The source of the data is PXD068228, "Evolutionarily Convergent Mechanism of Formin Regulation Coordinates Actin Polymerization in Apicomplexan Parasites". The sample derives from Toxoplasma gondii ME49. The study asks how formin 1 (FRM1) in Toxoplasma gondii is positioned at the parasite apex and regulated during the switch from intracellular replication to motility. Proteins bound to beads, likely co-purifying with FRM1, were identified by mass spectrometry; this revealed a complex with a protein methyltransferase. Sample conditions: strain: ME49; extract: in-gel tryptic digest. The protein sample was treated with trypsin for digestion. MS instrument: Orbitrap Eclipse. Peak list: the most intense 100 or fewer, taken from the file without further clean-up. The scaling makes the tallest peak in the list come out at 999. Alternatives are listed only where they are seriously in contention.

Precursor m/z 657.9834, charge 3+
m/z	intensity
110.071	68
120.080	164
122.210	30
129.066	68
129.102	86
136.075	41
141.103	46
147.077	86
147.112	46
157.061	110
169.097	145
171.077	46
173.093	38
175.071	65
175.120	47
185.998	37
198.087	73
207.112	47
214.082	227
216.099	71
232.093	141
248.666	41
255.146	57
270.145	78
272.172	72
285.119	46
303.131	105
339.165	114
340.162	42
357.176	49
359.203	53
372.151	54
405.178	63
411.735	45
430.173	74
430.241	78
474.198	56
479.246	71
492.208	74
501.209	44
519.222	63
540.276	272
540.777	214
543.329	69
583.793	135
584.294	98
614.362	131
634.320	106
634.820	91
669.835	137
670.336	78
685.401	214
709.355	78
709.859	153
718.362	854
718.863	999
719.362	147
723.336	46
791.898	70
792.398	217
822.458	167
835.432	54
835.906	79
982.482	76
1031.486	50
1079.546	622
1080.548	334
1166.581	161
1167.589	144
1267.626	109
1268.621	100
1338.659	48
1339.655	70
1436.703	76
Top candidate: SSGASFPATSPC(+57.02)HAALASPR
Confidence in the match: 0.99
Modified residues: carbamidomethylation on C12
Elemental formula: C83H130N26O28S
Monoisotopic mass: 1970.9269 Da
Precursor mass error: +0.8 ppm
Matched intensity: 85%
Organism: Toxoplasma gondii
Observed mass: 1970.928 Da
Assignments: 175.120 y1 +R, 272.172 y2 +P, 359.203 y3 +S, 430.241 y4 +A, 543.329 y5 +L, 614.362 y6 +A, 685.401 y7 +A, 822.458 y8 +H, 411.735 y8^2, 982.482 y9 +C(+57.02), 1079.546 y10 +P, 540.276 y10^2, 1166.581 y11 +S, 583.793 y11^2, 1267.626 y12 +T, 634.320 y12^2, 1338.659 y13 +A, 669.835 y13^2, 718.362 y14^2 +P, 791.898 y15^2 +F, 175.071 b2 +SS, 232.093 b3 +G, 303.131 b4 +A, 255.146 y2-17, 207.112 y4-17^2, 709.355 y14-18^2, 709.859 y14-17^2, 157.061 b2-18, 214.082 b3-18, 285.119 b4-18, 372.151 b5-18, 519.222 b6-18, 147.077 a2, 129.066 internal GA, 141.103 internal PA-28, 169.097 internal PA, 173.093 internal AT, 198.087 internal SGA-18, 216.099 internal SGA, 270.145 internal PAT, 357.176 internal PATS, 110.071 H immonium, 120.080 F immonium, 540.777 y10^2 iso1, 584.294 y11^2 iso1, 634.820 y12^2 iso1, 670.336 y13^2 iso1, 718.863 y14^2 iso1, 719.362 y14^2 iso2, 1080.548 y10 iso1, 1167.589 y11 iso1, 1268.621 y12 iso1, 1339.655 y13 iso1